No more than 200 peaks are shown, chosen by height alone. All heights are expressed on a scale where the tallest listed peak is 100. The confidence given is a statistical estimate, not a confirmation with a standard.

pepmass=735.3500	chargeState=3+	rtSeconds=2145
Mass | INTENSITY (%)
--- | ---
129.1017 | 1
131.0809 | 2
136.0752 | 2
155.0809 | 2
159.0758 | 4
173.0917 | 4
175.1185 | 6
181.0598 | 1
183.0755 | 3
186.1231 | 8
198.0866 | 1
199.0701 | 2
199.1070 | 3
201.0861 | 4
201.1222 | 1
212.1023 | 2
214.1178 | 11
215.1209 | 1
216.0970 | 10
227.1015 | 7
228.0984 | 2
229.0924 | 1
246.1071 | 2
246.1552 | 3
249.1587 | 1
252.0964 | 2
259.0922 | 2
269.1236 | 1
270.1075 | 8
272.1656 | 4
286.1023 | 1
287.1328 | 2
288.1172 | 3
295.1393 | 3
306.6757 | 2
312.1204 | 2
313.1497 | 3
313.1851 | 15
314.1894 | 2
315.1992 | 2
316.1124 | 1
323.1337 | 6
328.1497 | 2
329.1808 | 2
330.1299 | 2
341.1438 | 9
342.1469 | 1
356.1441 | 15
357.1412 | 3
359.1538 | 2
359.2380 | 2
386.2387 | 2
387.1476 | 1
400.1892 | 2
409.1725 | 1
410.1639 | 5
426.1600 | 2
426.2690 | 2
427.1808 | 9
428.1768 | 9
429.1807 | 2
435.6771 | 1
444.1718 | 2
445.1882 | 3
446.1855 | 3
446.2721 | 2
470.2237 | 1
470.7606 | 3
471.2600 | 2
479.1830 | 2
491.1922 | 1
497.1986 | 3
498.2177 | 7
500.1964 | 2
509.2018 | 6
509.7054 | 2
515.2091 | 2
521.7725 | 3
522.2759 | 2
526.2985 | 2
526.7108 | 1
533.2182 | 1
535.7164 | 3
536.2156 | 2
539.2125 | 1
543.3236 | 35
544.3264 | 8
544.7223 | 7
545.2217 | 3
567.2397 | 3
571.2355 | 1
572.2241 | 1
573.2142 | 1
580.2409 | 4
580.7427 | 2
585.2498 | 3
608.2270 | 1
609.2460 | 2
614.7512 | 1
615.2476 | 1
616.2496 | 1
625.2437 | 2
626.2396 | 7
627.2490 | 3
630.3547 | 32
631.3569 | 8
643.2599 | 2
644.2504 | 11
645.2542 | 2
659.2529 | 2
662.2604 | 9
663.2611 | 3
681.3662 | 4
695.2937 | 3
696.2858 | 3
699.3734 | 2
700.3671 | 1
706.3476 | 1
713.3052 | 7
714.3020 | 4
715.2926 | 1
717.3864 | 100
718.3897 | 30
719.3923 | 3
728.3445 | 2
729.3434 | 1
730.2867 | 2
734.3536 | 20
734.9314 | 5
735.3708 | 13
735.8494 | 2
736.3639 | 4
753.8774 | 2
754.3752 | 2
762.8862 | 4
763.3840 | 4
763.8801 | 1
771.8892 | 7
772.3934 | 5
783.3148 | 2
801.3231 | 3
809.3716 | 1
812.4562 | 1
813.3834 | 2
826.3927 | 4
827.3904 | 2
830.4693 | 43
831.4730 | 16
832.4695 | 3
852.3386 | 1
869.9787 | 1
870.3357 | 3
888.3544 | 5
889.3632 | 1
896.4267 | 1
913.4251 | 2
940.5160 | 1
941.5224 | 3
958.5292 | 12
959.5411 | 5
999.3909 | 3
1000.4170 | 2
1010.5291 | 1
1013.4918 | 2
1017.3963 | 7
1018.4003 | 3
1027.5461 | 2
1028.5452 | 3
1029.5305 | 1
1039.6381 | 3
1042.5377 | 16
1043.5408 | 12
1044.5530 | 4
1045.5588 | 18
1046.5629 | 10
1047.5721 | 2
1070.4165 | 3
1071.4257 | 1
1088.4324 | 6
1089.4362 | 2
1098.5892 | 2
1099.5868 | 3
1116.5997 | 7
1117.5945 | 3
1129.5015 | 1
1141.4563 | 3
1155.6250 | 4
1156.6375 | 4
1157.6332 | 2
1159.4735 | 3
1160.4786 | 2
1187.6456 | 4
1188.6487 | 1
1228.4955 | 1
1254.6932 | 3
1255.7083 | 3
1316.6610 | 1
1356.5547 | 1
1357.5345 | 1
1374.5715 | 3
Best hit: EASASSEPEEAASQLSSPSLAR
Reliability: 0.99
Runners-up: n/a
Elemental formula: C89H146N26O39
Calculated monoisotopic mass: 2203.0240 Da
Bonds covered: 19 of 21
Protein: Homeobox protein Hox-B5 (HOXB5, P09067)
Precursor neutral mass: 2203.028 Da
Interpreted peaks:
131.0809 → internal-AS-CO
159.0758 → internal-AS
173.0917 → a2
175.1185 → y1
183.0755 → b2-H2O
198.0866 → internal-SQ-H2O
199.1070 → internal-EP-CO
201.0861 → b2
201.1222 → internal-LS
216.0970 → internal-SQ
227.1015 → internal-EP
228.0984 → internal-SAS-H2O
246.1071 → internal-SAS
246.1552 → y2
259.0922 → internal-EE
269.1236 → internal-ASQ-H2O
270.1075 → b3-H2O
272.1656 → y5(2+)
287.1328 → internal-ASQ
288.1172 → b3
306.6757 → y6-H2O(2+)
312.1204 → internal-EEA-H2O
329.1808 → internal-SQL
330.1299 → internal-EEA
341.1438 → b4-H2O
342.1469 → b4-H2O isotope
356.1441 → internal-EPE
359.1538 → b4
359.2380 → y3
427.1808 → internal-PEEA
428.1768 → b5-H2O
429.1807 → b5-H2O isotope
446.1855 → b5
446.2721 → y4
470.7606 → y9-H2O(2+)
471.2600 → y9-H2O(2+) isotope
498.2177 → internal-PEEAA
515.2091 → b6-H2O
526.2985 → y5-NH3
533.2182 → b6
543.3236 → y5
544.3264 → y5 isotope
585.2498 → internal-PEEAAS
630.3547 → y6
631.3569 → y6 isotope
644.2504 → b7-H2O
645.2542 → b7-H2O isotope
662.2604 → b7
663.2611 → b7 isotope
699.3734 → y7-H2O
717.3864 → y7
718.3897 → y7 isotope
719.3923 → y7 2nd isotope
762.8862 → y15-H2O(2+)
763.3840 → y15-H2O(2+) isotope
763.8801 → y15-H2O(2+) 2nd isotope
771.8892 → y15(2+)
772.3934 → y15(2+) isotope
812.4562 → y8-H2O
830.4693 → y8
831.4730 → y8 isotope
832.4695 → y8 2nd isotope
888.3544 → b9
889.3632 → b9 isotope
940.5160 → y9-H2O
958.5292 → y9
959.5411 → y9 isotope
999.3909 → b10-H2O
1017.3963 → b10
1018.4003 → b10 isotope
1027.5461 → y10-H2O
1045.5588 → y10
1046.5629 → y10 isotope
1047.5721 → y10 2nd isotope
1070.4165 → b11-H2O
1071.4257 → b11-H2O isotope
1088.4324 → b11
1089.4362 → b11 isotope
1098.5892 → y11-H2O
1116.5997 → y11
1117.5945 → y11 isotope
1141.4563 → b12-H2O
1159.4735 → b12
1160.4786 → b12 isotope
1228.4955 → b13-H2O
1356.5547 → b14-H2O
1357.5345 → b14-NH3
1374.5715 → b14

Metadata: Derived from Homo sapiens. Peptides were fragmented with HCD.